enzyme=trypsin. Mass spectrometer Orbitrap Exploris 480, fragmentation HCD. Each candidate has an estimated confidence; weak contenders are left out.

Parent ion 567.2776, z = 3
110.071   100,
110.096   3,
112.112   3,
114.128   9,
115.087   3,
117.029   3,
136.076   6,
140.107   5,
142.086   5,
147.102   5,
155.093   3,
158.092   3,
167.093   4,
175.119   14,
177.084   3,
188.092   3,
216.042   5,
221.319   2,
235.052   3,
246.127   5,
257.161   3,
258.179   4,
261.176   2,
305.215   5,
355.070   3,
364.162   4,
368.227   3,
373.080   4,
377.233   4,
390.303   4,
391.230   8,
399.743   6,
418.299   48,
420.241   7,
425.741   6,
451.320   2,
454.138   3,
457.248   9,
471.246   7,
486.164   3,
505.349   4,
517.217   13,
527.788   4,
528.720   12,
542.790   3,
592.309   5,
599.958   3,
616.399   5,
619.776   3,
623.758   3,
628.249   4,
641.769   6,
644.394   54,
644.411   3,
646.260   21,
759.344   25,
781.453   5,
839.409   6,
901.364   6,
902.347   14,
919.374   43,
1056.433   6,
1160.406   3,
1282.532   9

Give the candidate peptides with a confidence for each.
#1 [TMTpro]-LPEHC[Carbamidomethyl]IEY[Phospho]VR - near certain, 99%

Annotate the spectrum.
imm. H (110.071), b3 (644.394), b1 (418.299), y6 (919.374), y5 (759.344), y4 (646.260), y6-NH3 (902.347), y1 (175.119), y3 (517.217), y7(2+) (528.720), y9 (1282.532), b4(2+) (391.230), b5(2+) (471.246), imm. Y (136.076), y9(2+) (641.769), y6-H2O (901.364), y7 (1056.433), a3 (616.399), b7(2+) (592.309), b4 (781.453), whole tag (305.215), imm. Y(ph) (216.042), b6(2+) (527.788), y4-H2O (628.249), a1 (390.303), int PEH (364.162), int EY[Phospho] (373.080), int EY[Phospho]-H2O (355.070), y2-NH3 (257.161), y1-NH3 (158.092), int IEY[Phospho] (486.164)

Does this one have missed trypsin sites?
None present.